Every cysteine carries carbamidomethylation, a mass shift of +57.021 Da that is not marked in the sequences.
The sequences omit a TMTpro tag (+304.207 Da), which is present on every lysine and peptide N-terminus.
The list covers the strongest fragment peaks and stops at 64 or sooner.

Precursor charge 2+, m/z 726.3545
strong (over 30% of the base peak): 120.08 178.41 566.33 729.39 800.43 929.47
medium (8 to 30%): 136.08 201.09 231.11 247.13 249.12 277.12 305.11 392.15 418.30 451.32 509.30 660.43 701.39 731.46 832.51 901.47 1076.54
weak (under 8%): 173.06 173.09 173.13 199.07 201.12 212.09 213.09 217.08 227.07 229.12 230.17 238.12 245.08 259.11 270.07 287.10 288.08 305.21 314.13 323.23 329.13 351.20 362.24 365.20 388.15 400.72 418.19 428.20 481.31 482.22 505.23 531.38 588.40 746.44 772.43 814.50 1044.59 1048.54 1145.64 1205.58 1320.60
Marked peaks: 247.13 = y2, 362.24 = b1, 509.30 = b2, 566.33 = b3, 729.39 = b4, 800.43 = b5, 929.47 = b6, 1076.54 = b7, 1205.58 = b8, 1320.60 = b9, 229.12 = y2-H2O, 505.23 = y4-H2O, 481.31 = a2, 701.39 = a4, 772.43 = a5, 901.47 = a6, 1048.54 = a7, 173.09 = AE-CO internal, 201.09 = AE internal, 217.08 = ED-CO internal, 227.07 = ED-H2O internal, 245.08 = ED internal, 249.12 = EF-CO internal, 259.11 = EF-H2O internal, 277.12 = EF internal, 392.15 = FED internal, 120.08 = imm F, 136.08 = imm Y, 305.21 = intact tag
What it could be: {"GFGYAEFEDL": 0.99}
PTMs: only the fixed ones
Calculated mass: 1450.6941 Da
Bonds covered: 9 of 9
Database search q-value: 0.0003
From protein: Eukaryotic translation initiation factor 4B (EIF4B, P23588)
Location: 138-147
Organism: Homo sapiens
Specificity: one end was not made by the enzyme
Order not shown by the fragments: none

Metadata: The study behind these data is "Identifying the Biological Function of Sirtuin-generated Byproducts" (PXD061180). Material from Homo sapiens was analysed. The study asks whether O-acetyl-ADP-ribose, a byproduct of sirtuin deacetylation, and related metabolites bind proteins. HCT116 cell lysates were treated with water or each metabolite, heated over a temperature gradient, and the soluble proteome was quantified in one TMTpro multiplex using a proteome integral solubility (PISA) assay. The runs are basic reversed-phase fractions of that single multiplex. Experimental condition: strain: HCT116; material: cell lysate; extract: soluble fraction after 48-58 °C heat gradient; multiplexed treatments: water control, O-acetyl-ADP-ribose, ADP-ribose, nicotinamide, NAD, AMP (1 mM each). Digested with trypsin. Setup: Orbitrap Fusion Lumos, HCD.